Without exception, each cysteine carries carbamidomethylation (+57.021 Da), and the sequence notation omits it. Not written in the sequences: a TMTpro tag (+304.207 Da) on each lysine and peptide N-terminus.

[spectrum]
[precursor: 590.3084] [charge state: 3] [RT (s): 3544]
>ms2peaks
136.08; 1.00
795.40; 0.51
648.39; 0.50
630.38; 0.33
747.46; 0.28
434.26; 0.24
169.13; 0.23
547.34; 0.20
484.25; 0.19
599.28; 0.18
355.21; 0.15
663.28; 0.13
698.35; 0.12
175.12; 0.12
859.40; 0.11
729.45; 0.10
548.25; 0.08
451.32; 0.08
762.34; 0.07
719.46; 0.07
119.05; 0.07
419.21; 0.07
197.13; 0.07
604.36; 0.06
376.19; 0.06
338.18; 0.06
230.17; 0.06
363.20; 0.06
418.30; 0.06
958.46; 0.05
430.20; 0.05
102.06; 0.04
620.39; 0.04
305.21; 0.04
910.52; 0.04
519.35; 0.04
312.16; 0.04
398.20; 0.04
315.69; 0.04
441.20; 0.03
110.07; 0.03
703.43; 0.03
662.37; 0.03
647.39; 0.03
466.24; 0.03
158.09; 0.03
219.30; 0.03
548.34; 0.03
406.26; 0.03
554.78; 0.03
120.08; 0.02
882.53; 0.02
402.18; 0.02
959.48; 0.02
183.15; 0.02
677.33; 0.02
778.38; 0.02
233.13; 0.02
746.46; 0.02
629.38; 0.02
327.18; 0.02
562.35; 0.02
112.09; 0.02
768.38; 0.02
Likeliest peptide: ELTVYPVDEPM(+15.99)R, probability 99%
Monoisotopic mass: 1767.9038 Da; Precursor error: -0.2 ppm; Matched intensity: 84%; Cleavages seen: 10 of 11; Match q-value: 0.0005; Measured neutral mass: 1767.903 Da
Interpreted peaks: 175.12 (y1) | 419.21 (y3) | 548.25 (y4) | 663.28 (y5) | 762.34 (y6) | 859.40 (y7) | 430.20 (y7^2+) | 434.26 (b1) | 547.34 (b2) | 648.39 (b3) | 747.46 (b4) | 910.52 (b5) | 158.09 (y1-NH3) | 355.21 (y3-CH4SO) | 402.18 (y3-NH3) | 484.25 (y4-CH4SO) | 599.28 (y5-CH4SO) | 698.35 (y6-CH4SO) | 795.40 (y7-CH4SO) | 398.20 (y7-CH4SO^2+) | 958.46 (y8-CH4SO) | 630.38 (b3-H2O) | 729.45 (b4-H2O) | 406.26 (a1) | 519.35 (a2) | 620.39 (a3) | 719.46 (a4) | 169.13 (internal PV-CO) | 197.13 (internal PV) | 312.16 (internal PVD) | 441.20 (internal PVDE) | 102.06 (E immonium) | 112.09 (R-NH3 immonium) | 136.08 (Y immonium) | 305.21 (whole tag)

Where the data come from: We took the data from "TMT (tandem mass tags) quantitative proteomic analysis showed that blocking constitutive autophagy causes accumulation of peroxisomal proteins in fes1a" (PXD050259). Organism of origin: Arabidopsis thaliana. The study asks how autophagy contributes to acquired thermotolerance in Arabidopsis lacking the HSP70 co-chaperone FES1a. atg7 and atg7 fes1a seedlings were heat-acclimated, exposed to lethal heat stress and allowed to recover for 24 h, with unstressed seedlings as controls, in three biological replicates. Proteomes were compared by TMT quantitative proteomics. The sample: material: seedlings; medium: MS solid medium. The proteins underwent trypsin digestion. For these measurements the instrument was Q Exactive HF and fragmentation was done by HCD.